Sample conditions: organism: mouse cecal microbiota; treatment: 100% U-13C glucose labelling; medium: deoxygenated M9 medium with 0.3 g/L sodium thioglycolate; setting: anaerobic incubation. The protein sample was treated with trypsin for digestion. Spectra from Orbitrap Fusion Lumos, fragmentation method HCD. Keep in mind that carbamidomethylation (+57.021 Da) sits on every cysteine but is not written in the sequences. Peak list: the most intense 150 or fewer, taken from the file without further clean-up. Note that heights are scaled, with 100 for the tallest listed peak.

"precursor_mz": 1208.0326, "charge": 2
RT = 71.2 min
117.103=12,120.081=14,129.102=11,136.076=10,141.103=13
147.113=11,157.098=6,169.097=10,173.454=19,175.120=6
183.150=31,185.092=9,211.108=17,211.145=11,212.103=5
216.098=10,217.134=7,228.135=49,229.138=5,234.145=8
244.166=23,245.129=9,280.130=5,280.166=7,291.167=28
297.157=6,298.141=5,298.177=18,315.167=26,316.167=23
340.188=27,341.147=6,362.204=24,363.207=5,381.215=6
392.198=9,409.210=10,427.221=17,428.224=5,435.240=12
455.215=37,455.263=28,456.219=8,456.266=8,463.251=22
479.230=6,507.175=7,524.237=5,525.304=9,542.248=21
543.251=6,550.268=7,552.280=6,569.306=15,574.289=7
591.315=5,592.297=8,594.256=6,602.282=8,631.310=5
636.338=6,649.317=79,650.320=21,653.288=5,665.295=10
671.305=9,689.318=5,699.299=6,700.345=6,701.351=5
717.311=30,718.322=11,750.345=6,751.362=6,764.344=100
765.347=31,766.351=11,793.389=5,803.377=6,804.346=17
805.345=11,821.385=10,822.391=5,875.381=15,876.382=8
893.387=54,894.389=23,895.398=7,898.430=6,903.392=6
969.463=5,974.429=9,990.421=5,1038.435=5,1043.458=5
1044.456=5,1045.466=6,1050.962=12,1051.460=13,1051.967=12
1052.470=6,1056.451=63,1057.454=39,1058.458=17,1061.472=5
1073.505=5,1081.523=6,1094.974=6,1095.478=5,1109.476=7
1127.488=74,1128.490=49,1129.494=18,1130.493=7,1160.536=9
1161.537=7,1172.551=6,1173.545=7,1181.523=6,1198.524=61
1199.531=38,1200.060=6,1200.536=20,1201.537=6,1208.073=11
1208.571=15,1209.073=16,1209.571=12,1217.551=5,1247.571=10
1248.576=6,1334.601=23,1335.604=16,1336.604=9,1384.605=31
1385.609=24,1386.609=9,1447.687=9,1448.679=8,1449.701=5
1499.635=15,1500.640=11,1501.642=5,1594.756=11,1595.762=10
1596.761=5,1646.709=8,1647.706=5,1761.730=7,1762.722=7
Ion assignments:
imm F	120.08
y(1)-H2O	129.10
imm Y	136.08
y(1)	147.11
internal-SP-CO	157.10
internal-PI-CO	183.15
internal-SP	185.09
b(2)-NH3	211.11
internal-PI	211.15
internal-QS	216.10
b(2)	228.14
b(2) M+1	229.14
y(2)	234.15
internal-SPI-H2O	280.17
y(3)	291.17
b(3)-H2O	297.16
b(3)-NH3	298.14
internal-SPI	298.18
b(3)	315.17
internal-PIE	340.19
y(4)	362.20
y(4) M+1	363.21
internal-SPIE	427.22
internal-SPIE M+1	428.22
internal-PIED	455.22
internal-PIED M+1	456.22
y(5)	463.25
internal-EDFD	507.18
b(5)	525.30
y(6)-H2O	574.29
y(6)	592.30
internal-PIEDF	602.28
y(7)-H2O	631.31
b(6)-H2O	636.34
y(7)	649.32
y(7) M+1	650.32
internal-PIEDFD	717.31
b(7)-H2O	751.36
y(8)	764.34
y(8) M+1	765.35
y(8) M+2	766.35
y(9)-H2O	875.38
y(9)-H2O M+1	876.38
y(9)	893.39
y(9) M+1	894.39
y(9) M+2	895.40
b(8)-H2O	898.43
y(10)-H2O	1038.44
y(19)²⁺	1050.96
y(19)²⁺ M+1	1051.46
y(19)²⁺ M+2	1051.97
y(19)²⁺ M+3	1052.47
y(10)	1056.45
y(10) M+1	1057.45
y(10) M+2	1058.46
y(11)-H2O	1109.48
y(11)	1127.49
y(11) M+1	1128.49
y(11) M+2	1129.49
y(11) M+3	1130.49
y(12)	1198.52
y(12) M+1	1199.53
y(12) M+2	1200.54
y(12) M+3	1201.54
b(10)	1217.55
y(13)	1384.61
y(13) M+1	1385.61
y(13) M+2	1386.61
y(14)	1499.64
y(14) M+1	1500.64
y(14) M+2	1501.64
y(15)	1646.71
y(15) M+1	1647.71
y(16)	1761.73
y(16) M+1	1762.72
Best hit: VQSPIEDFDWAAYEN[Deamidated]GETAGSK
Conf.: 0.99
Runners-up: n/a
Modified residues: deamidation on N15
Explained intensity: 68%
Bond coverage: 19 of 21
Observed mass: 2414.051 Da
Order taken from the database: V1-Q2, P4-I5